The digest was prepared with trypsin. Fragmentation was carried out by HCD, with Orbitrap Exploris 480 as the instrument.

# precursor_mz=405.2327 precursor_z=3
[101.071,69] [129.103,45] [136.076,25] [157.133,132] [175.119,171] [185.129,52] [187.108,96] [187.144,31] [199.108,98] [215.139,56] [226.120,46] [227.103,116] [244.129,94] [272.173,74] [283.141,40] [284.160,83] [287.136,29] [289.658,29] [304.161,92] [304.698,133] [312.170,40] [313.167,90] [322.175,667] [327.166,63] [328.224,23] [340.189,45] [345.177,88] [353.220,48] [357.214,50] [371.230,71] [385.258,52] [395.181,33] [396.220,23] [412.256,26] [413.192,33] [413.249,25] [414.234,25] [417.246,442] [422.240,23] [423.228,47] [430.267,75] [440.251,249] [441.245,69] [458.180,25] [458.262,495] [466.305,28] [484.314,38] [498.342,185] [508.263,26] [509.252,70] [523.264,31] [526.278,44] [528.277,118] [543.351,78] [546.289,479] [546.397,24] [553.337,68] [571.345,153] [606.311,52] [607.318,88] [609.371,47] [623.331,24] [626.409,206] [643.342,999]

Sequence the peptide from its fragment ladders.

In neutral form, the 3+ precursor at m/z 405.2327 has a mass of 1212.676 Da.

From the C-terminus, the y series, with water plus one proton (19.018) as its origin:
y1 175.119: +156.101 = R
y2 304.161: +129.042 = E
y3 417.246: +113.085 = L/I
y4 546.289: +129.043 = E
y5 643.342: +97.053 = P
Taking the last y ion from MH+ leaves 570.34 = residues not identified by this step

b ladder from the N-terminus, baseline proton = 1.007:
b2 244.129: +243.122 = a gap that fits D + K, or R + S (order open)
b3 345.177: +101.048 = T
b4 458.262: +113.085 = L/I
b5 571.345: +113.083 = L/I

These singly charged ions give only part of the sequence: <243.122>TLLPELER. Each L may be isoleucine.

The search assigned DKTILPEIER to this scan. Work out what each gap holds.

- DK: calculated 243.122, observed 243.122
Peptide mass: 1212.671 Da (calculated).

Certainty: very high
Ion assignments:
175.119 → y1
187.144 → int(TI-CO)
215.139 → int(TI)
226.120 → b2-H2O
227.103 → b2-NH3
244.129 → b2
287.136 → y2-NH3
304.161 → y2
313.167 → y5-H2O 2+
322.175 → y5 2+
327.166 → b3-H2O
328.224 → int(TIL)
340.189 → int(LPE)
345.177 → b3
417.246 → y3
430.267 → a4
440.251 → b4-H2O
458.262 → b4
528.277 → y4-H2O
543.351 → a5
546.289 → y4
553.337 → b5-H2O
571.345 → b5
643.342 → y5